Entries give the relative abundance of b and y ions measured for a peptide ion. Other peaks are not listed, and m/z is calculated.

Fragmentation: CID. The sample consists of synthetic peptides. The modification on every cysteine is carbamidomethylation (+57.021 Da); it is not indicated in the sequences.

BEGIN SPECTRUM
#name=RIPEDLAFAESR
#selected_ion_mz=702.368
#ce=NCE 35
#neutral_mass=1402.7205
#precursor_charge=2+
# mass;Rel. Int.;assignment
262.15;33;y2
270.19;5;b2
340.67;1;y6^2
397.21;1;y7^2
398.22;1;b7^2
454.73;2;y8^2
462.23;2;y4
471.76;2;b8^2
496.29;13;b4
507.27;4;b9^2
567.77;6;y10^2
571.80;2;b10^2
609.30;6;y5
611.31;94;b5
615.31;2;b11^2
624.32;2;y11^2
680.34;17;y6
724.40;4;b6
793.42;100;y7
795.44;13;b7
908.45;18;y8
942.50;11;b8
1013.54;11;b9
1134.54;32;y10
1142.58;71;b10
1229.62;6;b11
1247.63;11;y11
END SPECTRUM

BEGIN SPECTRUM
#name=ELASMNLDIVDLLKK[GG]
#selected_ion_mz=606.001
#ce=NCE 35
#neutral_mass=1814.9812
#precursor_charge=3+
# mass;Rel. Int.;assignment
243.13;7;b2
261.16;10;y1
308.21;1;y4^2
314.17;2;b3
365.73;9;y5^2
389.25;13;y2
401.20;2;b4
415.26;12;y6^2
471.80;5;y7^2
502.33;15;y3
529.32;13;y8^2
532.24;4;b5
585.86;20;y9^2
615.42;6;y4
642.88;68;y10^2
646.29;1;b6
708.40;100;y11^2
730.45;19;y5
751.92;63;y12^2
759.37;3;b7
778.42;8;b14^2
787.43;60;y13^2
829.51;6;y6
843.98;9;y14^2
874.40;2;b8
942.60;1;y7
987.48;6;b9
1057.63;2;y8
END SPECTRUM

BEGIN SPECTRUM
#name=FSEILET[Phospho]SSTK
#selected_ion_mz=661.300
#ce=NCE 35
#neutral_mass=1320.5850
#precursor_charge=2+
# mass;Rel. Int.;assignment
235.11;13;b2
248.16;4;y2
335.19;9;y3
364.15;27;b3
422.22;28;y4
423.19;11;y7^2
477.23;37;b4
479.73;1;y8^2
544.25;13;y9^2
587.77;5;y10^2
590.32;26;b5
603.24;43;y5
719.36;15;b6
732.28;49;y6
845.37;100;y7
958.45;40;y8
1074.44;1;b9
1087.49;16;y9
1174.52;4;y10
1175.49;4;b10
END SPECTRUM